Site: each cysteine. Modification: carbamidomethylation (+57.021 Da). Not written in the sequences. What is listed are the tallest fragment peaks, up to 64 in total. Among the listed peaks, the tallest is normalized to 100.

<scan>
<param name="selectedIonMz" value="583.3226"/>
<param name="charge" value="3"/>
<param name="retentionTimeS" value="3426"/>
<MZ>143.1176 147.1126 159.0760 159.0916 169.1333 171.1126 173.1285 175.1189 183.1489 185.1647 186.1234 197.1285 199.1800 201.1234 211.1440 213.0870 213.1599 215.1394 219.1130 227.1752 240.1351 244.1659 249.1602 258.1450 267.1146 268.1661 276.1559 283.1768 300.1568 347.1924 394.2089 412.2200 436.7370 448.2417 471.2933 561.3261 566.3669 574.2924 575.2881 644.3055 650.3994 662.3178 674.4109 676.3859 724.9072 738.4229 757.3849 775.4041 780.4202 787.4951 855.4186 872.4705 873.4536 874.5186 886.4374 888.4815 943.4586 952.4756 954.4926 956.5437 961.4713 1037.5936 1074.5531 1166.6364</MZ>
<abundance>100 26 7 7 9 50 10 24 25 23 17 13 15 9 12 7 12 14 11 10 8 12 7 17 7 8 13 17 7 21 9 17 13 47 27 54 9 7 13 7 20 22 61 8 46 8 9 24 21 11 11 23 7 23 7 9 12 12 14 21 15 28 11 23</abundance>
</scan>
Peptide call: GLEPGKEYSILLTAEK (prob. 99%)
Modified residues: none
Molecular formula: C79H130N18O26
Monoisotopic mass: 1746.9404 Da
Precursor error: +3.2 ppm
Backbone bonds with an ion: 13 of 15
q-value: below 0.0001
Organism: Zalophus californianus
Annotated peaks:
- a2, 143.12
- y6, 674.41
- y5, 561.33
- b2, 171.11
- y4, 448.24
- y13^2, 724.91
- y9, 1037.59
- y1, 147.11
- y8, 874.52
- y10, 1166.64
- int(PGKEYS), 662.32
- y14-18^2, 780.42
- y3, 347.19
- int(EPGK), 412.22
- int(PGK), 283.18
- int(GK), 186.12
- y2-18, 258.15
- int(IL-28), 199.18
- b9, 961.47
- int(LT), 215.14
- int(PGKEY), 575.29
- y2, 276.16
- int(LT-18), 197.13
- b9-18, 943.46
- b10, 1074.55
- y7, 787.50
- int(IL), 227.18
- int(SI-28), 173.13
- int(SI), 201.12
- y12^2, 676.39
- b3, 300.16

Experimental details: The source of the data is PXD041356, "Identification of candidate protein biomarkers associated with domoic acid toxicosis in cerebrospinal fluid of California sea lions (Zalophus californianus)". Sampled organism(s): Zalophus californianus. Sample conditions: material: cerebrospinal fluid; setting: stranded animals in rehabilitation, collected post-mortem. The protease used was trypsin. The spectra were recorded on Orbitrap Fusion Lumos.